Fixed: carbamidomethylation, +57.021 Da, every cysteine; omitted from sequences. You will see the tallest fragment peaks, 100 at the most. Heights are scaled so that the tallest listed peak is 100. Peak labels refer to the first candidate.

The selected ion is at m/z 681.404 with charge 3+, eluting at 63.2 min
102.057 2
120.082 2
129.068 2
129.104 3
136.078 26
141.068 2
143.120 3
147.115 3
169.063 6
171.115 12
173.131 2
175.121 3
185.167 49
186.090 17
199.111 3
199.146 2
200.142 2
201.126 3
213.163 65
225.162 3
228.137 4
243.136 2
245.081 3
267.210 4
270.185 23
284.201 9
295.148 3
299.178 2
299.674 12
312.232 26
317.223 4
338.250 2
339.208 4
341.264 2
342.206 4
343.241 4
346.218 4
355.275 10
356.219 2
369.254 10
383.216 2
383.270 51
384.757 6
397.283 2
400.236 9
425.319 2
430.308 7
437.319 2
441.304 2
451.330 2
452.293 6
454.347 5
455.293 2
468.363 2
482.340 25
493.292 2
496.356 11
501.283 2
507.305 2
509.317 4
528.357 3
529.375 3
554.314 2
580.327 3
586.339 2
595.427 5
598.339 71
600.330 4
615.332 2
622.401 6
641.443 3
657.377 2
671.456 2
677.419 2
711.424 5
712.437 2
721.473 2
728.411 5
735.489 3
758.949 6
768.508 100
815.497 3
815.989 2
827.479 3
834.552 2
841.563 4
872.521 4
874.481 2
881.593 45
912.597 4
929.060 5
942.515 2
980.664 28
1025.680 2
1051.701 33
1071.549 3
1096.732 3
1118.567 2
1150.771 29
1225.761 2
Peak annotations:
y1+	147.115
y3+	343.241
y5+	528.357
y6+	641.443
y8+	841.563
y9+	912.597
y10+	1025.680
y11+	1096.732
y12+	1225.761
y13++	677.419
y14++	758.949
y15++	815.497
y16++	872.521
y17++	929.060
b2+	186.090
b3+	299.178
y1-H2O+	129.104
y7-NH3++	369.254
b2-NH3+	169.063
Imm-E	102.057
Imm-Y	136.078
Suggested sequence: GQLNLYQEALASILGKPVK
Match confidence: good, 90%
Also possible: none
Modified residues: none
Chemical formula: C93H156N24O27
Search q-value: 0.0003
Neutral mass: 2041.190 Da

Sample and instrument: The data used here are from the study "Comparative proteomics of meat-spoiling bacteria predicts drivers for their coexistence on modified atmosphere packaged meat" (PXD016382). Protease used: trypsin. The fragmentation method was HCD, and the measurements were made on Q Exactive HF-X.